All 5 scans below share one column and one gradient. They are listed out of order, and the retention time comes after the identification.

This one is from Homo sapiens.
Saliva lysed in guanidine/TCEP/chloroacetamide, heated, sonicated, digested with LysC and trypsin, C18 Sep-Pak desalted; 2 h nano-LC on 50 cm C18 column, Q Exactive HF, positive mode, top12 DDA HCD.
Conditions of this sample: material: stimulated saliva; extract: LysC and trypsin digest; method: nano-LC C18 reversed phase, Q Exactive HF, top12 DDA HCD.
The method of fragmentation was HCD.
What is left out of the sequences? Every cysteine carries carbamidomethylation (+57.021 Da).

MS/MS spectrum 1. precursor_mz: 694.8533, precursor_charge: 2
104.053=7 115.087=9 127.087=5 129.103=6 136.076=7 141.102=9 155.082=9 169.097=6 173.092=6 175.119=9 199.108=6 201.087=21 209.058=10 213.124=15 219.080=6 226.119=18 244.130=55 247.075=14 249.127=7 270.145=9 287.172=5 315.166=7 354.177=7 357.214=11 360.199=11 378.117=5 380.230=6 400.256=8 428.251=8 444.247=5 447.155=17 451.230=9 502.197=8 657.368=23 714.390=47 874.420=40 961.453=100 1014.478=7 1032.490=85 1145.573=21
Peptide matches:
1. SGVLASCGPSLGGAR (99%)
Peak annotations: y10 961.453, y11 1032.490, b3 244.130, y8 714.390, y9 874.420, y7 657.368, y12 1145.573, b3-H2O 226.119, y4 360.199, b4 357.214, y1 175.119, GP internal 155.082, a5 400.256, b5 428.251, y11-H2O 1014.478, SLGG internal 315.166, GP-CO internal 127.087
RT: 81.8 min

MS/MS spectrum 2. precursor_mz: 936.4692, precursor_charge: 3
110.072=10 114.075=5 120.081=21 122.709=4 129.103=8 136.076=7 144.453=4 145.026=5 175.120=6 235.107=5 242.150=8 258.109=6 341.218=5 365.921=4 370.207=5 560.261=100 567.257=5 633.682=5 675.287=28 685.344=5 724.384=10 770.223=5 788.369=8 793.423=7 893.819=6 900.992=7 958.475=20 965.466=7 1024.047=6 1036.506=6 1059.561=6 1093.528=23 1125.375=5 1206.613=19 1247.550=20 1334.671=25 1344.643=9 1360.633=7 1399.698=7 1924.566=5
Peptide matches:
1. HLSDNLLGDAGLQLLCEGLLDPQCR (99%)
Peak annotations: y4 560.261, y5 675.287, b13 1334.671, b11 1093.528, y10 1247.550, y8 958.475, b12 1206.613, imm H 110.072, b14(2+) 724.384, y6 788.369, LQ internal 242.150, b9 965.466, b7 793.423, y11 1360.633, b10 1036.506, y1 175.120, b5 567.257, AGLQ internal 370.207, NLL internal 341.218
RT: 146.9 min

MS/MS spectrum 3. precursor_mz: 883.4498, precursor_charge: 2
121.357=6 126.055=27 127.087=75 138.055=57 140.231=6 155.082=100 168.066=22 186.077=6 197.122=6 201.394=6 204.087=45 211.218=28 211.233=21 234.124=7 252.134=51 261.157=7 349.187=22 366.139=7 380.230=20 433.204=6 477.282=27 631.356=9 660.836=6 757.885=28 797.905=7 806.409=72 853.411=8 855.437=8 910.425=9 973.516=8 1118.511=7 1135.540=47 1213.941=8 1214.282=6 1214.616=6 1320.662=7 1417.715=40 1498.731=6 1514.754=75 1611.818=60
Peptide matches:
1. GPPPPGKPQGPPPQ[Deamidated]GDNK (98%)
Peak annotations: b2 155.082, a2 127.087, y15 1514.754, y16(2+) 806.409, y16 1611.818, b3 252.134, y11 1135.540, y14 1417.715, y15(2+) 757.885, PPPGK internal 477.282, b4 349.187, PPGK internal 380.230, b7 631.356, y9 910.425, y8 853.411, y16-NH3(2+) 797.905, b3-H2O 234.124, y11-NH3 1118.511, y2 261.157, y13 1320.662, y13(2+) 660.836, y4 433.204
RT: 38.2 min

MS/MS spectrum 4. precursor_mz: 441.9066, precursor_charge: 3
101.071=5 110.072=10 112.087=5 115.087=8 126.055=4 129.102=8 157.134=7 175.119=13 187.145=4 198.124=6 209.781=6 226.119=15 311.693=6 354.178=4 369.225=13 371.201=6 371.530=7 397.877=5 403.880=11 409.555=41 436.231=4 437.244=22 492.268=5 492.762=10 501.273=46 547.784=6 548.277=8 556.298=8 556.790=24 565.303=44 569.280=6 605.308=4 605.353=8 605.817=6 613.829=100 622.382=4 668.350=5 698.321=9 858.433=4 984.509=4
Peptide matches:
1. PPQQGGHPRPPR (99%)
Peak annotations: y11(2+) 613.829, y9(2+) 501.273, y10(2+) 565.303, y11(3+) 409.555, y10-NH3(2+) 556.790, y8(2+) 437.244, PQ internal 226.119, y1 175.119, y3 369.225, imm H 110.072, y9-NH3(2+) 492.762, y5-NH3 605.353, y5(2+) 311.693, PQ-CO internal 198.124, imm Q 101.071, imm R-NH3 112.087, y5 622.382, parent-NH3(3+) 436.231, PQQ internal 354.178, y9-NH3 984.509
RT: 18.6 min

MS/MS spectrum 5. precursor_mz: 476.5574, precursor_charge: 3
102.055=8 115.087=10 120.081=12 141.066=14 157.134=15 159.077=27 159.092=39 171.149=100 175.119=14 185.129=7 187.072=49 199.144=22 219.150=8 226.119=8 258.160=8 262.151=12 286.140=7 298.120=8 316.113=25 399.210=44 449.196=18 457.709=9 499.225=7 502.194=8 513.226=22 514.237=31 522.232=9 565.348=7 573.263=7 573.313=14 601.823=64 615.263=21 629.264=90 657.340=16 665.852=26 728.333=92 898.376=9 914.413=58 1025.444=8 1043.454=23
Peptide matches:
1. VVGEEWVDDHSR (99%)
Peak annotations: a2 171.149, y6 728.333, y5 629.264, GE internal 187.072, y3 399.210, imm W 159.092, y4 514.237, GE-CO internal 159.077, GEE internal 316.113, y8 1043.454, y8-H2O(2+) 513.226, b2 199.144, y10(2+) 615.263, y7-NH3(2+) 449.196, y1 175.119, y2 262.151, y7(2+) 457.709, y8(2+) 522.232, imm E 102.055, GEEW internal 502.194, y8-H2O 1025.444, VGE internal 286.140
RT: 71.9 min